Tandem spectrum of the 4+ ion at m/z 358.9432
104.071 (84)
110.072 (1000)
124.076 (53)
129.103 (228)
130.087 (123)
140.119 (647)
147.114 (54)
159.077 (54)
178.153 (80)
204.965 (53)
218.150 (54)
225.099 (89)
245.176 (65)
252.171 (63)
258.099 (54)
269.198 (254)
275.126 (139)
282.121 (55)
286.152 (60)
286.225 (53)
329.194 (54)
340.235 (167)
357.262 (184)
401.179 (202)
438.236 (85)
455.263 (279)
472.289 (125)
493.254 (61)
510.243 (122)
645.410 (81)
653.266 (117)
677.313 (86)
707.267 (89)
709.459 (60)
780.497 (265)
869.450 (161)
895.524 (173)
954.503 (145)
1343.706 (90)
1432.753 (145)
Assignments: 110.072 [imm(H)], 780.497 [y6], 401.179 [b3], 895.524 [y7], 1432.753 [parent], 653.266 [b5], 1343.706 [b10], 286.152 [b2]
Possible identities:
- REDHDKRRHLA (99%)
Molecular formula: C58H97N25O18 | Calculated monoisotopic mass: 1431.7443 Da | Mass error: -0.5 ppm | Intensity explained: 34% | Cleavages seen: 5 of 10 | Protein match: Nucleosome-remodeling factor subunit BPTF (BPTF, Q12830) | Order not fixed by the main ion series: R1-E2, K6-L10

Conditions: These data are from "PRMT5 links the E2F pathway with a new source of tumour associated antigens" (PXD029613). The biological material was derived from Homo sapiens. Sample details: strain: HCT116; material: colon cancer cells. Peptides analyzed as is, no protease digest. Data acquired on Orbitrap Fusion Lumos.